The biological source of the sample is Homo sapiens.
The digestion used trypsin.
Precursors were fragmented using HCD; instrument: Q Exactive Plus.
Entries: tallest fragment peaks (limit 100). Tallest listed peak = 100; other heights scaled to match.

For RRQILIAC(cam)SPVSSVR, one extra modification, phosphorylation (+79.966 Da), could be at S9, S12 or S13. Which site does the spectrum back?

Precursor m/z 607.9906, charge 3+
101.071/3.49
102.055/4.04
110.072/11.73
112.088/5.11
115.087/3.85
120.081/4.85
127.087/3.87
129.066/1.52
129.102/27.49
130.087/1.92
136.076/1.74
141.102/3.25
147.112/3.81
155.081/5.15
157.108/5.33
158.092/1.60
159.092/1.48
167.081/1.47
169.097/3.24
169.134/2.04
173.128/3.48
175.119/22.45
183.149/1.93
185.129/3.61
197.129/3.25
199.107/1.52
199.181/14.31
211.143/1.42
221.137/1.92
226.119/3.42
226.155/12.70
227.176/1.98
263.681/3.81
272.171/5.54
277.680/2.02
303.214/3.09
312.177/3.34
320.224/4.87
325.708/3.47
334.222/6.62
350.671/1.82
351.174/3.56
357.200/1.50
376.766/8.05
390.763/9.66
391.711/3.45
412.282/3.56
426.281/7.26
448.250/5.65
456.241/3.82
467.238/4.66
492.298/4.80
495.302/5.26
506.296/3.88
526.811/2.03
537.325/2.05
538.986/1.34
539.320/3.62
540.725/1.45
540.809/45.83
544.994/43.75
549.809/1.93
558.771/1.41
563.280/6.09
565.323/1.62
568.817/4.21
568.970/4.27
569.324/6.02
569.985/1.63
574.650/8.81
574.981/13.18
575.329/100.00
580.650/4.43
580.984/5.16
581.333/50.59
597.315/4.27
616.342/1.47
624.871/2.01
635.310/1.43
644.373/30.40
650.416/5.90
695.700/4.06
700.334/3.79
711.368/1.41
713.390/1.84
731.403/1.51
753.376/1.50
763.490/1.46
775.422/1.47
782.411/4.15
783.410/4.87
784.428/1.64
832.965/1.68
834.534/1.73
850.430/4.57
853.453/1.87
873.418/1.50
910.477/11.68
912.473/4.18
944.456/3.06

Modification site S9, peptide RRQILIAC(cam)S(ph)PVSSVR. S9 accounts for y4 at 448.250 and y6 at 644.373, which S12 cannot do. What is seen for y4 at 448.250 and y6 at 644.373 fits S9 and does not fit S13.

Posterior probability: 99%
Marked peaks: 101.071: imm Q | 112.088: imm R-NH3 | 157.108: b2++ | 158.092: y1-NH3 | 175.119: y1 | 221.137: b3++ | 277.680: b4++ | 325.708: b5-NH3++ | 334.222: b5++ | 357.200: y7-H3PO4++ | 390.763: b6++ | 426.281: b7++ | 448.250: y4 | 506.296: b8++ | 537.325: b4-NH3 | 540.809: b9-H3PO4++ | 575.329: prec-H3PO4+++ | 644.373: y6 | 650.416: b5-NH3 | 713.390: y7-H3PO4 | 763.490: b6-NH3 | 834.534: b7-NH3 | 873.418: y8-H3PO4 | 944.456: y9-H3PO4